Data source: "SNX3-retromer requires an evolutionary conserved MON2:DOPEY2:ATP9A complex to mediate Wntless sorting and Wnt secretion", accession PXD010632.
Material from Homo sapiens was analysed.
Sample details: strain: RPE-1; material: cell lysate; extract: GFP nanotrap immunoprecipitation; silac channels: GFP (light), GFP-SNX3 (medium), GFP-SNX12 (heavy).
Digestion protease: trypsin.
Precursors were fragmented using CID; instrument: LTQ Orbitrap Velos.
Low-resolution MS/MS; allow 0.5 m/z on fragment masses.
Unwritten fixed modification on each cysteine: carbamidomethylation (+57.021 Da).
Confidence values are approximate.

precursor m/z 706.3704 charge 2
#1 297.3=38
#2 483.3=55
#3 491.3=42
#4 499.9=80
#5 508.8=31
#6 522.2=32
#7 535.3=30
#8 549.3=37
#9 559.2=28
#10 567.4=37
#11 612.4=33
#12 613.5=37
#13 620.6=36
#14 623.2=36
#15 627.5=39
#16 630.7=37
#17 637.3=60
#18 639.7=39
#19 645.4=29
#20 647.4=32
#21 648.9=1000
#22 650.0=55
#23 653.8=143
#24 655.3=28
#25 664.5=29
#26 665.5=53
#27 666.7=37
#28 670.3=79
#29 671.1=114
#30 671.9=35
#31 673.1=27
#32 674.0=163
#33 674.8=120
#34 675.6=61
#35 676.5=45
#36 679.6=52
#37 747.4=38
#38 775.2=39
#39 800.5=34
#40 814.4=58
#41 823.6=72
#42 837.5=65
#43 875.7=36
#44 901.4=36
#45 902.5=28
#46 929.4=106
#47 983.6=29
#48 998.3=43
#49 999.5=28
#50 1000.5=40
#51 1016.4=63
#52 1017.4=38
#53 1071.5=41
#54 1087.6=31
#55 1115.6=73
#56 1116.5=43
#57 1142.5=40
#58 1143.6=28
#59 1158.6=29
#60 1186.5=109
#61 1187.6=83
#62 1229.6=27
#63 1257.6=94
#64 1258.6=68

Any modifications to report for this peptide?
Yes, namely a heavy SILAC label on R3 and a heavy SILAC label on K12.

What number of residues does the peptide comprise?
Residues: 12.

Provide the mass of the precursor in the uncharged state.
1410.726 Da, found by subtracting 1.00728 from the m/z and multiplying the difference by 2.

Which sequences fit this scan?
* DVR(+10.01)QQYESVAAK(+8.01) (0.99)

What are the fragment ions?
297.3: y3, 483.3: y5, 491.3: b4-18, 499.9: b8-18(2+), 612.4: y6, 637.3: b5, 648.9: y11(2+), 800.5: b6, 929.4: b7, 998.3: b8-18, 1016.4: b8, 1017.4: b8 iso1, 1087.6: a9, 1115.6: b9, 1116.5: b9 iso1, 1186.5: b10, 1187.6: b10 iso1, 1229.6: a11, 1257.6: b11, 1258.6: b11 iso1